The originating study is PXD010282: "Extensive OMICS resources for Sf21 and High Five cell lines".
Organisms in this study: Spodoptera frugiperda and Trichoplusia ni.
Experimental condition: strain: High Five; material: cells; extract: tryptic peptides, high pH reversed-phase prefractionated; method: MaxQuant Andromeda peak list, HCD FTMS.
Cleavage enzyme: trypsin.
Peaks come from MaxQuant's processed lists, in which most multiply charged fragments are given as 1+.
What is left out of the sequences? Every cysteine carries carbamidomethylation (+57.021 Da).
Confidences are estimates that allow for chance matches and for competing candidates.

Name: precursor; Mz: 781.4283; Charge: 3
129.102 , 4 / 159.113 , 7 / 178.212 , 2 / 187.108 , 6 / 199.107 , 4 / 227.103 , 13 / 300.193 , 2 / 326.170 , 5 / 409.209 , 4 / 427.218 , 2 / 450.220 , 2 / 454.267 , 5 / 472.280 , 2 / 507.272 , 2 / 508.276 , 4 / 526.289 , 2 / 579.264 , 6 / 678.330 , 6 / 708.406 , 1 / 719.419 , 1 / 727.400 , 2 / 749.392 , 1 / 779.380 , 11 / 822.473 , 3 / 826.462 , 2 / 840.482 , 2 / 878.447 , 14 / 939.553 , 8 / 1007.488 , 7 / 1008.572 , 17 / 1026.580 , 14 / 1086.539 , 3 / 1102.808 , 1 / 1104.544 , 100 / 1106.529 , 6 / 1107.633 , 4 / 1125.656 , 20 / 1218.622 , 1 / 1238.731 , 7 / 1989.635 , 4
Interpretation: SVLTAKPELSVIPEVTVEESSK
Chance of being right: 0.99
Also possible: -
Calculated mass: 2341.2628 Da; Bonds covered: 14 of 21; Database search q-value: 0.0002; From protein: Protein ELYS isoform X1 (LOC113497343, A0A7E5VWF4); Taxon: Trichoplusia ni; Order taken from the database: S1-V2, T4-A5, K6-E8, E19-K22
Ions assigned: 129.102 -> y1-H2O | 159.113 -> a2 | 187.108 -> b2 | 199.107 -> int(PE-CO) | 227.103 -> int(PE) | 300.193 -> b3 | 326.170 -> int(PEV) | 427.218 -> int(PELS) | 450.220 -> y4 | 454.267 -> b5-H2O | 472.280 -> b5 | 526.289 -> int(PELSV) | 579.264 -> y5 | 678.330 -> y6 | 779.380 -> y7 | 826.462 -> b8 | 878.447 -> y8 | 939.553 -> b9 | 1007.488 -> y9 | 1008.572 -> b10-H2O | 1026.580 -> b10 | 1086.539 -> y10-H2O | 1104.544 -> y10 | 1107.633 -> b11-H2O | 1125.656 -> b11 | 1238.731 -> b12